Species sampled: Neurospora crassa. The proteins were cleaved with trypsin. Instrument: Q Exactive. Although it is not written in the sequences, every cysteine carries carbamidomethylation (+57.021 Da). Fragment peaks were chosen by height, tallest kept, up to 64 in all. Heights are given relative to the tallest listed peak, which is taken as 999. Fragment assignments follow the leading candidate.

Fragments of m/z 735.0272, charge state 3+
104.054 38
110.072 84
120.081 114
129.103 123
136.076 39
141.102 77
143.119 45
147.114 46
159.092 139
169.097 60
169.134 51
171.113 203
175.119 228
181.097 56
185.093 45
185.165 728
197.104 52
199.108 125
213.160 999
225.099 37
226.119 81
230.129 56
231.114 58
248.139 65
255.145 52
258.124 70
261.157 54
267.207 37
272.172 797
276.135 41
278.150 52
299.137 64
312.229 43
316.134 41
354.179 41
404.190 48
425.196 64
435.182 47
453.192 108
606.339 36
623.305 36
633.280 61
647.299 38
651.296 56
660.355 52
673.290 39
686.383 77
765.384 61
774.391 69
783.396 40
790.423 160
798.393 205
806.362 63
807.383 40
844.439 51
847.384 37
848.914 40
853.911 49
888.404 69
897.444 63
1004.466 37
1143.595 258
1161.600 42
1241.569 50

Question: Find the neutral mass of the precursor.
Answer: Subtract 1.00728 from the m/z and multiply the result by 3: 2202.060 Da.

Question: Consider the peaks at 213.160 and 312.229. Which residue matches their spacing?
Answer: The match is valine (V): gap 99.069, residue mass 99.068.

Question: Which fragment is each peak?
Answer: 104.054 imm M; 110.072 imm H; 171.113 internal-PT-CO; 175.119 y_1; 181.097 internal-PT-H2O; 185.093 internal-PS; 185.165 a_2; 197.104 internal-SH-CO; 199.108 internal-PT; 213.160 b_2; 225.099 internal-SH; 226.119 internal-PQ; 255.145 y_2-NH3; 272.172 y_2; 312.229 b_3; 316.134 internal-PMS; 354.179 internal-PQQ; 435.182 y_3-H2O; 453.192 y_3; 606.339 y_6-H3PO4; 647.299 y_5; 651.296 internal-PTPMSH; 790.423 y_8-H3PO4; 798.393 y_15-H3PO4(2+); 847.384 y_15(2+); 848.914 y_16-H3PO4(2+); 888.404 y_8; 897.444 y_17-H3PO4(2+); 1143.595 y_11-H3PO4; 1241.569 y_11

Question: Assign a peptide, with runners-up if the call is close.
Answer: VLVPTPMSHPQQPSGPPT(ph)PR
Reliability: 0.95
Could also be: -

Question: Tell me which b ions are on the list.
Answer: b2 and b3.